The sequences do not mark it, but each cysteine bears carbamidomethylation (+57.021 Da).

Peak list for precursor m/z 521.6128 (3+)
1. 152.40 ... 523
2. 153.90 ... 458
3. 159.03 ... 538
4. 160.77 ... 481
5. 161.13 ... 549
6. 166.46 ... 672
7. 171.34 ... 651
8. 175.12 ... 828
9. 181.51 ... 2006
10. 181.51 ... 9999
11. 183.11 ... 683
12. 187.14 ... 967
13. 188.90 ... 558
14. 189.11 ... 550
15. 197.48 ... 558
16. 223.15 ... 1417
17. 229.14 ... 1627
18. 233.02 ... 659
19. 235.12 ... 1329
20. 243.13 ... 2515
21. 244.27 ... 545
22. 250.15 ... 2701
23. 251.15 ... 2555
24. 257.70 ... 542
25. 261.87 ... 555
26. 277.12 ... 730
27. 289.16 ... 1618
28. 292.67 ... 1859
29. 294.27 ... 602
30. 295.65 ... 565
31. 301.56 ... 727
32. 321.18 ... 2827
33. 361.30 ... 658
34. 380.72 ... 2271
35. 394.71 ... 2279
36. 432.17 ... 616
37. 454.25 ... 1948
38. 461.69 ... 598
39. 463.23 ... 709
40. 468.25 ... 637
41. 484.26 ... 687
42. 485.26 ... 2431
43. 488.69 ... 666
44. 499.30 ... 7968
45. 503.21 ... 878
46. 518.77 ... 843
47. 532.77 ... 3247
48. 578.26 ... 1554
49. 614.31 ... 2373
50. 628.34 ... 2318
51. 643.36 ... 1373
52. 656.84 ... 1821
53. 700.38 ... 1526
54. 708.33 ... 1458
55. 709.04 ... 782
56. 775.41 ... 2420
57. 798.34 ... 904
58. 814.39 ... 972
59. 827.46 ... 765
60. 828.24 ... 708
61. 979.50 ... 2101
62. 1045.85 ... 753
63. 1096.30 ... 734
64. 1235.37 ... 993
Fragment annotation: y1 175.12, a2 223.15, int. PH 235.12, b4²⁺ 243.13, y5²⁺ 250.15, b2 251.15, int. FE 277.12, y3 289.16, b5²⁺ 292.67, b6²⁺ 321.18, b7²⁺ 394.71, b8²⁺ 468.25, b4 485.26, y5 499.30, b9²⁺ 532.77, y6 628.34, y12²⁺ 656.84, y7 775.41, y9 979.50
Ranking:
- HLPHVGFFEPIGGR: very strong, 99%
PTMs: none | Elemental formula: C74H107N21O17 | Mass error: +0.8 ppm | Explained intensity: 47% | Backbone bonds with an ion: 9 of 13 | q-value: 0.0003 | From protein: Phosphate acetyltransferase (CHLRE_17g699000v5, A0A2K3CNT9) | Residues whose order the peaks leave open: H1-L2, P3-H4, P10-I11

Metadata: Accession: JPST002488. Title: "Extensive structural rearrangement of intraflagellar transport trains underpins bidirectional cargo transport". Organism of origin: Chlamydomonas reinhardtii. Sample details: strain: CC-4422 (dhc1b-3, mt+); genotype: dhc1b-3 temperature-sensitive dynein-2 heavy chain mutant; material: cilia; treatment: 34 °C for 10 hours, in situ DSSO cross-linking; medium: Tris-acetate-phosphate (TAP); extract: DSSO cross-linked peptides, size exclusion chromatography fraction; fraction: SEC B12. Cleaved with trypsin. The peptides were measured on Orbitrap Eclipse.